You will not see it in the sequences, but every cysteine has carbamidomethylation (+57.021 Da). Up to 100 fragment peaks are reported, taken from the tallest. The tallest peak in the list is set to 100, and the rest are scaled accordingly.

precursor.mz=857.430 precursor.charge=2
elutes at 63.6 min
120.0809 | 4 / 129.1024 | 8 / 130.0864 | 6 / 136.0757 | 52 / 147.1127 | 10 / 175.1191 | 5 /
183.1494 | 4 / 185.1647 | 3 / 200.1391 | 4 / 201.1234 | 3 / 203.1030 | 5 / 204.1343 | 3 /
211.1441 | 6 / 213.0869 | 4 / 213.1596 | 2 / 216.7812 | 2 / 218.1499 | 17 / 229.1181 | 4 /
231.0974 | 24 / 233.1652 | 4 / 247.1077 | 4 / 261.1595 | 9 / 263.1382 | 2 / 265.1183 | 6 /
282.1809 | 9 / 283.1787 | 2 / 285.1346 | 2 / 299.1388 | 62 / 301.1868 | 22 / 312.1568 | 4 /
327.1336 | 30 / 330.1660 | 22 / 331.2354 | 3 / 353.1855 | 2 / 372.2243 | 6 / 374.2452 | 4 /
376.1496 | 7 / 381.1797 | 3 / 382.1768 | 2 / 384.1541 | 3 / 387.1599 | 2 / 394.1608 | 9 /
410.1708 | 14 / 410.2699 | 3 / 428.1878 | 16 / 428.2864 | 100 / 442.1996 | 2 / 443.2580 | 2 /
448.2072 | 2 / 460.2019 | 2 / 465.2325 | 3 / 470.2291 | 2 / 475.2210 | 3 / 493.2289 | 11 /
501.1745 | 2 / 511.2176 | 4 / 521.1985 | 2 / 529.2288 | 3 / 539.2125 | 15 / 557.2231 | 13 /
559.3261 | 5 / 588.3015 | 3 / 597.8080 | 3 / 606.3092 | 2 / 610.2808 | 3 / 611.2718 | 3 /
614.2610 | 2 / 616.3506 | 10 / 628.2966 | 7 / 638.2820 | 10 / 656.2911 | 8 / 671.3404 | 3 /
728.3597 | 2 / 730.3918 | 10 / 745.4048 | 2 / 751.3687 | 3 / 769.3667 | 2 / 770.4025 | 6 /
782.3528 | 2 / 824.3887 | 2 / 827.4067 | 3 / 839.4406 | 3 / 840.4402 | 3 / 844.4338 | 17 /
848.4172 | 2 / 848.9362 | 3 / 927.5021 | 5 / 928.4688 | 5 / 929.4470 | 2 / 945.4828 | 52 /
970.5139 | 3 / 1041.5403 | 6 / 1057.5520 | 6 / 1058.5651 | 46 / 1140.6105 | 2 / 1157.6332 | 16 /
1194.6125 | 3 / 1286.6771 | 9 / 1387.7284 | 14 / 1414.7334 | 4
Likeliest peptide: YYTEVITNNGMPLAK
Assignment confidence: 99%
Other contenders: none found
Monoisotopic mass: 1712.8444 Da
Intensity explained: 78%
Bond coverage: 13 of 14
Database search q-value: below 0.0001
From protein: Lactase/phlorizin hydrolase (Lct, F8VPT3)
Organism: Mus musculus
Neutral mass: 1712.845 Da
Order not fixed by the main ion series: none
Fragment matches:
129.1024 y1-H2O
130.0864 y1-NH3
136.0757 immonium Y
147.1127 y1
183.1494 internal PL-CO
185.1647 internal VI-CO
200.1391 y2-H2O
201.1234 y2-NH3
203.1030 internal TE-CO
211.1441 internal PL
213.0869 internal TE-H2O
213.1596 internal VI
218.1499 y2
229.1181 internal EV
231.0974 internal TE
247.1077 internal YT-H2O
265.1183 internal YT
282.1809 internal PLA
299.1388 a2
312.1568 internal TEV-H2O
327.1336 b2
330.1660 internal TEV
331.2354 y3
376.1496 internal YTE-H2O
387.1599 internal TNNG
394.1608 internal YTE
410.1708 b3-H2O
428.2864 y4
493.2289 internal YTEV
529.2288 a4
539.2125 b4-H2O
557.2231 b4
559.3261 y5
616.3506 y6
628.2966 a5
638.2820 b5-H2O
656.2911 b5
730.3918 y7
751.3687 b6-H2O
827.4067 y8-NH3
844.4338 y8
848.4172 precursor-H2O++
945.4828 y9
1041.5403 y10-NH3
1058.5651 y10
1140.6105 y11-NH3
1157.6332 y11
1286.6771 y12
1387.7284 y13
Likely co-fragmented peptide: LFIFHSSLPTAEAPGK/2 at m/z 857.96, with y2 204.1343, b2 261.1595, y3 301.1868, y4 372.2243, b3 374.2452, b6 745.4048, y8 770.4025, y10 970.5139, y11 1057.5520, y12 1194.6125, b13 1414.7334

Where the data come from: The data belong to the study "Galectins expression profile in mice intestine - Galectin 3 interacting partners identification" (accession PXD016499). Sample origin: Mus musculus. The sample: strain: C57BL/6; material: jejunum enterocytes. Proteolytic enzyme: trypsin. The experiment used HCD for fragmentation.